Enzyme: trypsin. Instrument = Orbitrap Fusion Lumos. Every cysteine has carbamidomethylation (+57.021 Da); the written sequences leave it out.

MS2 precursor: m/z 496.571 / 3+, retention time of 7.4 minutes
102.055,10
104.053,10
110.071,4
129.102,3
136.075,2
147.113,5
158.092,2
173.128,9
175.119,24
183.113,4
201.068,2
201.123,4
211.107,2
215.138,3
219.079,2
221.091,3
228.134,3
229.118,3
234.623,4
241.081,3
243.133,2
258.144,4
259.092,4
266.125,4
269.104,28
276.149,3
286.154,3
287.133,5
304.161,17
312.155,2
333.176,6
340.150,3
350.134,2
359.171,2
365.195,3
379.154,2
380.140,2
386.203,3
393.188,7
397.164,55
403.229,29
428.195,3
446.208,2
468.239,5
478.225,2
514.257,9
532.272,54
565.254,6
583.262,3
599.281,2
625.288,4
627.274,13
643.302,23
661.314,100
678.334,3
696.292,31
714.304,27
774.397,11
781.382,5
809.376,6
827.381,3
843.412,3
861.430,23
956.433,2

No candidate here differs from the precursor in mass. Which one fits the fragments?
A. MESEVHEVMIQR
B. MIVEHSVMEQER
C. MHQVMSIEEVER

C fits best. Count the b and y ions that match: 1 for A, 2 for B and 13 for C.

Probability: 99%
Matched peaks: 661.314 y5+; 397.164 b3+; 532.272 y4+; 696.292 b6-H2O+; 403.229 y3+; 269.104 b2+; 714.304 b6+; 175.119 y1+; 643.302 y5-H2O+; 861.430 y7+; 304.161 y2+; 627.274 b5+; 774.397 y6+; 104.053 imm. M; 102.055 imm. E; 514.257 y4-H2O+; 173.128 SI-CO internal; 809.376 b7-H2O+; 287.133 y2-NH3+; 201.123 SI internal; 266.125 HQ internal; 110.071 imm. H; 183.113 SI-H2O internal; 259.092 EE internal; 228.134 QV internal; 241.081 EE-H2O internal; 365.195 HQV internal; 229.118 EV internal; 215.138 IE-CO internal; 843.412 y7-H2O+; 827.381 b7+; 386.203 y3-NH3+; 478.225 b4-H2O+; 158.092 y1-NH3+; 219.079 MS internal; 380.140 b3-NH3+; 379.154 b3-H2O+; 201.068 MS-H2O internal; 359.171 QVM internal; 243.133 IE internal; 956.433 b8+; 599.281 a5+; 446.208 QVMS internal; 211.107 EV-H2O internal